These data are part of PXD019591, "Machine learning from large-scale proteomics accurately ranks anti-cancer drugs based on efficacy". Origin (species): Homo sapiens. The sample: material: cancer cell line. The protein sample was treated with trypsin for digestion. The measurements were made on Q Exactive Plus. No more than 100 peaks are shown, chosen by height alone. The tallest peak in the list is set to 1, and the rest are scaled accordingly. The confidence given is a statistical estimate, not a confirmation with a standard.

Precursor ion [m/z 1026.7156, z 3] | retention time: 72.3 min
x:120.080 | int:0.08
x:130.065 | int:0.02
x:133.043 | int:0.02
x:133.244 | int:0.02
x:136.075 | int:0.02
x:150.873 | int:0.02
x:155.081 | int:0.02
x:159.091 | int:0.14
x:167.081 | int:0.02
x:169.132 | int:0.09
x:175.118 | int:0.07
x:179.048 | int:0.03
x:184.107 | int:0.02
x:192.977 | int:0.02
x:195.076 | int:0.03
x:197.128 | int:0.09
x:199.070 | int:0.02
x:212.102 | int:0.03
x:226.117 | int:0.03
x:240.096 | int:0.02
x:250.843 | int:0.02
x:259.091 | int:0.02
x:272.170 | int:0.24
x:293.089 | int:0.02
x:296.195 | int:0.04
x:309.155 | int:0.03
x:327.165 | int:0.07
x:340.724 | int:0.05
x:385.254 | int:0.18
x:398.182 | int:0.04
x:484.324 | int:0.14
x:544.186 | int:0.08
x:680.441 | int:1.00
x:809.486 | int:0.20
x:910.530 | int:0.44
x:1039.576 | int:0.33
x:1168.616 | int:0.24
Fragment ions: 175.118 y1+ +R; 272.170 y2+ +P; 385.254 y3+ +I; 484.324 y4+ +V; 680.441 y6+ +PV; 340.724 y6++; 809.486 y7+ +E; 910.530 y8+ +T; 1039.576 y9+ +E; 1168.616 y10+ +E; 212.102 b2+ +NP; 398.182 b3+ +W; 195.076 b2-NH3+; 184.107 a2+; 169.132 int. PV-CO; 197.128 int. PV; 259.091 int. EE; 296.195 int. PVV; 159.091 Imm-W
Sequence: NPWS(ph)DDES(ph)KS(ph)ES(ph)DLEETEPVVIPR, 75%; none of these, 25%
Precursor neutral mass: 3077.125 Da